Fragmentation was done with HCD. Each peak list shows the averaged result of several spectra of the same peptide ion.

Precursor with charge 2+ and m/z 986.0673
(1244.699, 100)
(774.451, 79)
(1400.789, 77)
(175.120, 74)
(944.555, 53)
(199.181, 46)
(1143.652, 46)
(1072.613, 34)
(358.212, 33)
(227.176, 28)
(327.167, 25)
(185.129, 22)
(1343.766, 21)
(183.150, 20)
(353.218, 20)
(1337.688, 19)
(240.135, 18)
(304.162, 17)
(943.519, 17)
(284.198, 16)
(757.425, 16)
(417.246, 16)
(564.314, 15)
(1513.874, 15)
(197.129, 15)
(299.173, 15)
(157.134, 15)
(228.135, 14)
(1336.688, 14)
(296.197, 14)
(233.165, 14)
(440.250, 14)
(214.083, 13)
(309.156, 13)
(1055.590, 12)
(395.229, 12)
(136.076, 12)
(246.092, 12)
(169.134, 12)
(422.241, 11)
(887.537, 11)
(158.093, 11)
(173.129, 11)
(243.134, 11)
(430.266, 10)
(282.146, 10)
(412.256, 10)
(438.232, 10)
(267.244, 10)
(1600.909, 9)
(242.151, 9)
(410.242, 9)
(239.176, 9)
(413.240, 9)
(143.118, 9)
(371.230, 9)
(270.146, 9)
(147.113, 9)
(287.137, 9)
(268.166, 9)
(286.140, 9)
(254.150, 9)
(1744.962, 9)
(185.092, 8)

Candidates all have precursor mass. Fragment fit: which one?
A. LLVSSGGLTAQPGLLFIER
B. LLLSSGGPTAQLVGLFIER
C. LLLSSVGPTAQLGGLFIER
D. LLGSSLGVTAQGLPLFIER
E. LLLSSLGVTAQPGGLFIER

Answer: D (LLGSSLGVTAQGLPLFIER). Per candidate, the matched b and y ions number 10 for A, 8 for B, 6 for C, 18 for D and 6 for E.

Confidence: 0.99
Labelled peaks:
* 175.120 = y1
* 304.162 = y2
* 417.246 = y3
* 564.314 = y4
* 774.451 = y6
* 887.537 = y7
* 944.555 = y8
* 1072.613 = y9
* 1143.652 = y10
* 1244.699 = y11
* 1343.766 = y12
* 1400.789 = y13
* 1513.874 = y14
* 1600.909 = y15
* 1744.962 = y17
* 227.176 = b2
* 284.198 = b3
* 371.230 = b4
* 158.093 = y1-NH3
* 287.137 = y2-NH3
* 1055.590 = y9-NH3
* 353.218 = b4-H2O
* 440.250 = b5-H2O
* 199.181 = a2
* 243.134 = internal IE
* 268.166 = internal GLP
* 299.173 = internal QGL
* 358.212 = internal PLF